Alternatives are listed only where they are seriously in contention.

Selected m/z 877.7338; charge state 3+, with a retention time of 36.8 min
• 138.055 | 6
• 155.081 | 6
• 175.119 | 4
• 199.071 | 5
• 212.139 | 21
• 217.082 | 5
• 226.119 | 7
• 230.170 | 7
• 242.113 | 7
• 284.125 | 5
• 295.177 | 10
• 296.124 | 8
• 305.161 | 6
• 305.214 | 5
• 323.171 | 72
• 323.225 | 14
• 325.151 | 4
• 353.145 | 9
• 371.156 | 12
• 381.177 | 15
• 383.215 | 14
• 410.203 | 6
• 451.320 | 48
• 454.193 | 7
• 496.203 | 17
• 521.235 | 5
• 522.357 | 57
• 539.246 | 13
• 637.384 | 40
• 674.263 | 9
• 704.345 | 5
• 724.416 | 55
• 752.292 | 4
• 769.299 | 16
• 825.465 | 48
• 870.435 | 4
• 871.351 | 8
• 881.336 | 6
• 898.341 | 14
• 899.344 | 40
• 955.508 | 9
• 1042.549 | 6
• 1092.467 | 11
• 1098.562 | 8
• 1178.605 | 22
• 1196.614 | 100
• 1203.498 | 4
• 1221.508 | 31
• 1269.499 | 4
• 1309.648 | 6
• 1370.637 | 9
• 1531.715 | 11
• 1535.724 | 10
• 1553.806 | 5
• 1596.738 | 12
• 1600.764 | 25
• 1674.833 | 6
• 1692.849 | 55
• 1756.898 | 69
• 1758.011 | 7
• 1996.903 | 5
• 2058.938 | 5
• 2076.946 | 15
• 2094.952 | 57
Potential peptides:
- ESPPQPPADDGSEEPGSETSDAK[TMTpro] (prob. 90%)
Mods: a TMTpro tag on K23; Elemental formula: C102[13C]7H168N26[15N]2O47; Monoisotopic mass: 2630.1792 Da; Precursor mass error: +0.1 ppm; Explained intensity: 38%; Bonds covered: 8 of 22; Measured neutral mass: 2630.180 Da
Ions assigned: 451.32 y1, 522.36 y2, 637.38 y3, 724.42 y4, 825.47 y5, 1098.56 y8, 217.08 b2, 539.25 b5, 199.07 b2-H2O, 296.12 b3-H2O, 521.24 b5-H2O, 242.11 internal PGS, 284.13 internal PAD, 323.17 internal PPQ, 371.16 internal EPGS, 381.18 internal PPAD, 410.20 internal SPPQ, 496.20 internal PPADD, 305.21 whole tag

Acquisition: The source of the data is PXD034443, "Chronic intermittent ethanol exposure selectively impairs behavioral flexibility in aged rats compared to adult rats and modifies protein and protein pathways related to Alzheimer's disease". This sample is of Rattus norvegicus origin. The sample: material: hippocampus; time: young adult (8 weeks old at start); tmt mix: ethanol gavage and water gavage rats; fraction: 18. Proteins were digested with trypsin. Recorded on Q Exactive HF.